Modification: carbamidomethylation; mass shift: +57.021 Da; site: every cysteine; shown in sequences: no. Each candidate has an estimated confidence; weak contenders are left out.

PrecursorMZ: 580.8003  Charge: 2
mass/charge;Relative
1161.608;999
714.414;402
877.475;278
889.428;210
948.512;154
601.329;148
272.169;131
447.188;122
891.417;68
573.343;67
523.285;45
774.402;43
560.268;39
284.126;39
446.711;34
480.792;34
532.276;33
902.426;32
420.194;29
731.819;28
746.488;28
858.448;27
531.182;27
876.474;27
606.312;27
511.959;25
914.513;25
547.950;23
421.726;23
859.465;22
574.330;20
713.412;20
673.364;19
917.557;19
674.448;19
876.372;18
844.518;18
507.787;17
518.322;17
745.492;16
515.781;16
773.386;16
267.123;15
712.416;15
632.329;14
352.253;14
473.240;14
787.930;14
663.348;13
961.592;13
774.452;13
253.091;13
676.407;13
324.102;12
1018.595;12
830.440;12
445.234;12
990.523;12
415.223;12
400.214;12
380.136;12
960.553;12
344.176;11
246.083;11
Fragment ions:
272.169	y2 +PR
601.329	y4 +K(+86.04)D
714.414	y5 +L
877.475	y6 +Y
948.512	y7 +A
523.285	y8^2 +P
284.126	b3 +DPA
447.188	b4 +Y
560.268	b5 +L
774.402	b6 +K(+86.04)
889.428	b7 +D
859.465	y6-H2O
532.276	a5
606.312	int(YLK(+86.04)D)
First choice: DPAYLK(+86.04)DPR (0.90)
PTMs: hydroxyisobutyrylation on K6; Precursor mass error: -1.1 ppm; Bond coverage: 7 of 8

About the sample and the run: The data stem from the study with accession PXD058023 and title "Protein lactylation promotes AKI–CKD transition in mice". Derived from Mus musculus. Sample details: material: kidney. Protease used: trypsin. Source instrument: timsTOF Pro. Charge deconvolution was applied to those fragments whose charge was readable.